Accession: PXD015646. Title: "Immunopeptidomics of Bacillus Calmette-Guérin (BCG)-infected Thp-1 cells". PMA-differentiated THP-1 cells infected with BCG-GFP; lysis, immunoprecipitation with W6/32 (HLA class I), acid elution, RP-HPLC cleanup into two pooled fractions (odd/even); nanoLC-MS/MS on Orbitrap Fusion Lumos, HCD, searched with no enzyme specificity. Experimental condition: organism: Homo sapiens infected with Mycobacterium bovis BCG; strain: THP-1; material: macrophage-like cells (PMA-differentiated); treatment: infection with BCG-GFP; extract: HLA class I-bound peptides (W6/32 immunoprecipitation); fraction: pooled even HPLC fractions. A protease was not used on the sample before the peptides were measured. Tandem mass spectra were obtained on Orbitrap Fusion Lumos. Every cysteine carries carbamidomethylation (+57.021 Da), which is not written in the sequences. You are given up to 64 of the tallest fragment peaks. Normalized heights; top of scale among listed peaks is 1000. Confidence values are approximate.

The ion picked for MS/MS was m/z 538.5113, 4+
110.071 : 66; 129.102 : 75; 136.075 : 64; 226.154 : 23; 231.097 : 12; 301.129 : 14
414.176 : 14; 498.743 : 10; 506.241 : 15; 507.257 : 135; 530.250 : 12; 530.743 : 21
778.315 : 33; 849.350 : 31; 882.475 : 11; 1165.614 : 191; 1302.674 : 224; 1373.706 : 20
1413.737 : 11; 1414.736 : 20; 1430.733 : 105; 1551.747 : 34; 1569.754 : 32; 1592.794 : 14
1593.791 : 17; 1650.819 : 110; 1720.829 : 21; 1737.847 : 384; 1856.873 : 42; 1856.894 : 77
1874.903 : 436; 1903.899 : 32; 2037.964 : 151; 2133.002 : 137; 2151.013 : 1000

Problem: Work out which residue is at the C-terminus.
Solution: Aspartate (D)

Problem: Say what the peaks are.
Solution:
mz,ion
231.10,y2
1165.61,y11
1302.67,y12
1373.71,y13
1430.73,y14
1593.79,y15
1650.82,y16
1737.85,y17
1874.90,y18
2037.96,y19
414.18,b3
778.32,b7
849.35,b8
1720.83,y17-NH3
1856.89,y18-H2O
1903.90,b18-NH3
2151.01,prec
301.13,int. YH
110.07,imm(H)
136.08,imm(Y)

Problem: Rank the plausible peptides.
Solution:
* [+42.0106]-AYHSGYGAHGSKHRARAAPD [high]

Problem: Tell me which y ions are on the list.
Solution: y2, y11, y12, y13, y14, y15, y16, y17, y18 and y19.

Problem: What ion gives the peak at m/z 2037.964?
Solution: That peak, m/z 2037.964, is y19: the last 19 residues (YHSGYGAHGSKHRARAAPD), charge 1+.

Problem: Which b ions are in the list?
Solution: b3, b7 and b8.